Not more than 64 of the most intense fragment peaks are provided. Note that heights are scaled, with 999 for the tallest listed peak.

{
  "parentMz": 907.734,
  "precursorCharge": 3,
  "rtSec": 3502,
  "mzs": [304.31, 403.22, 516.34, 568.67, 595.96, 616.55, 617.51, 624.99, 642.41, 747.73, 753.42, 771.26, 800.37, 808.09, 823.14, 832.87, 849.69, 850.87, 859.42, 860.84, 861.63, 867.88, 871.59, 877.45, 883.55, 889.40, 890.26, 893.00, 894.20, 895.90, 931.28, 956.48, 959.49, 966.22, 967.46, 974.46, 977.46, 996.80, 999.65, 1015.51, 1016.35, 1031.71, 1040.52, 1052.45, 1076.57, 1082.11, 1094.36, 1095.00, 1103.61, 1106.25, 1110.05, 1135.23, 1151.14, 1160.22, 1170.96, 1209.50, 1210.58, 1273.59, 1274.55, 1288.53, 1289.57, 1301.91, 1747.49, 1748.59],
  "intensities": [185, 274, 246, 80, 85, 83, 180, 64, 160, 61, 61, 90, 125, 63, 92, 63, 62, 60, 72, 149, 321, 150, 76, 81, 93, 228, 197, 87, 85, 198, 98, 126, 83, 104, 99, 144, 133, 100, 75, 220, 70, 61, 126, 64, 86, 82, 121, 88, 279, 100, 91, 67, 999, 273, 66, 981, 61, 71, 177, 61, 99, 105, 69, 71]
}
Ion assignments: y(2) (304.31), y(3) (403.22), y(4) (516.34), y(5) (617.51), y(7) (861.63), y(8) (974.46), y(9) (1103.61), y(17)++ (1040.52), b(6) (642.41), b(7) (771.26), b(9) (1015.51), b(15) (1747.49), b(16)++ (931.28), b(20)++ (1160.22), b(21)++ (1209.50), y(8)-H2O (956.48), y(17)-H2O++ (1031.71), b(7)-H2O (753.42), b(20)-H2O++ (1151.14), b(9) 13C (1016.35), b(15) 13C (1748.59)
Hits: {"ELTNAIEDEEDDDEELDETLVER": 0.99}
Modified residues: none; Elemental formula: C110H173N27O53; Theoretical neutral mass: 2720.1672 Da; Matched intensity: 55%; Observed mass: 2720.180 Da; Residues the ladder does not order: E1-I6, D8-E9, E10-E14, D17-E18, E22-R23

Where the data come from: The sample is from Magallana gigas. Sample details: material: gill mitochondria. Digested with trypsin. The fragmentation method was CID. MS2 resolution: low (0.5 m/z tolerance).